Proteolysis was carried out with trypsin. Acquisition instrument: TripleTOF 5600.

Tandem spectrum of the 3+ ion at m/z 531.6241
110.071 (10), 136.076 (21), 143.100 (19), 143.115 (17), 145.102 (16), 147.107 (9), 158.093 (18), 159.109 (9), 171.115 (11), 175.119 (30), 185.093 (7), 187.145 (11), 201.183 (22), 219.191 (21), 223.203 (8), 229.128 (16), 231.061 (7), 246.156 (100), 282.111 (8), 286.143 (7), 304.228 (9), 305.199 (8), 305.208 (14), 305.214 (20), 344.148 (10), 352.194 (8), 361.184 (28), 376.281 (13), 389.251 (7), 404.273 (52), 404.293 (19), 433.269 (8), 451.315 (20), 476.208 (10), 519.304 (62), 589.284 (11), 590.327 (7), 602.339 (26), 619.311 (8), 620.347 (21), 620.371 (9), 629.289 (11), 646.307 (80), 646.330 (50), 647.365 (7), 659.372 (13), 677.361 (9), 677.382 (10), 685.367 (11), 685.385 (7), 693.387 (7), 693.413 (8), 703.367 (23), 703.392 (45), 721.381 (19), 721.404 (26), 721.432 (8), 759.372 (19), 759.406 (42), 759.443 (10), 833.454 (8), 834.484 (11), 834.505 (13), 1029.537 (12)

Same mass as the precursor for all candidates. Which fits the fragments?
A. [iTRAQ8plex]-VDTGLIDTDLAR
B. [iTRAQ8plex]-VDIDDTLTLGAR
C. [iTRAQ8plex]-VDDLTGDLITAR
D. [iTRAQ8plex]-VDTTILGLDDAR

D, peptide [iTRAQ8plex]-VDTTILGLDDAR.

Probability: 0.99
Ion assignments: y2 = 246.156, y6 = 646.307, b2 = 519.304, b1 = 404.273, b4-18 = 703.392, y7 = 759.406, y1 = 175.119, y3 = 361.184, b4 = 721.404, b3-18 = 602.339, b3 = 620.347, tag ion = 305.214, y1-17 = 158.093, int(LG-28) = 143.115, y2-17 = 229.128, a1 = 376.281, y5 = 589.284, int(LG) = 171.115, b5 = 834.484, y6-17 = 629.289, y3-17 = 344.148, y4 = 476.208, a4 = 693.413, y5-18^2 = 286.143, int(DD) = 231.061